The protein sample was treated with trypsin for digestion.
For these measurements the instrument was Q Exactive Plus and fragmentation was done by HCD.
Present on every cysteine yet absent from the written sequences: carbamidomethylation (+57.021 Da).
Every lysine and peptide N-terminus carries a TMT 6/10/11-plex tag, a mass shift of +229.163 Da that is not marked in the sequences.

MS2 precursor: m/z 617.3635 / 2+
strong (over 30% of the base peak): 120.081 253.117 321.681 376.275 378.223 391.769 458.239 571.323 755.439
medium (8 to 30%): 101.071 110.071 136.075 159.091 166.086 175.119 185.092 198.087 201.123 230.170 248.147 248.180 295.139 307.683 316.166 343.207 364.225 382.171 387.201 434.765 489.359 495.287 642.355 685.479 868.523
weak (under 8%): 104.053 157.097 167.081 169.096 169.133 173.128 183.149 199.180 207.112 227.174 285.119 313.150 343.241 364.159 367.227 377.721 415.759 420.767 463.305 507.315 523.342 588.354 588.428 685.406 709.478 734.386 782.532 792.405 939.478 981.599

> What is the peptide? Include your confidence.
HQFLLLSF
Estimated confidence: firm

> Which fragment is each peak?
b(4) 2+ (378.223); immonium F (120.081); b(4) (755.439); y(2) (253.117); b(5) (868.523); b(3) (642.355); cleaved tag (230.170); y(1) (166.086); b(5) 2+ (434.765); b(2) (495.287); immonium Q (101.071); immonium H (110.071); b(1) (367.227); b(6) (981.599)

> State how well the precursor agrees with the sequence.
Calculated m/z 617.3633 implies an error of +0.3 ppm.